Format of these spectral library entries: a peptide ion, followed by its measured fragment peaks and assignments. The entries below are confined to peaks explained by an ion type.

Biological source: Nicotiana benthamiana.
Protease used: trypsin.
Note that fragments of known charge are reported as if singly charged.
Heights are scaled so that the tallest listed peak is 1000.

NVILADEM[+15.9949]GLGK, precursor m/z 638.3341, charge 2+
[186.124, 1000] [a2]
[214.119, 857] [b2]
[1062.553, 844] [y10]
[949.466, 668] [y9]
[129.102, 657] [y1-H2O]
[836.380, 575] [y8]
[327.203, 375] [b3]
[147.113, 331] [y1]
[885.467, 294] [y9-CH4SO]
[204.134, 248] [y2]
[772.385, 237] [y8-CH4SO]
[102.055, 197] [Imm-E]
[765.342, 155] [y7]
[998.554, 142] [y10-CH4SO]
[374.238, 116] [y4]
[228.134, 115] [internal GLG]
P(correct): 99%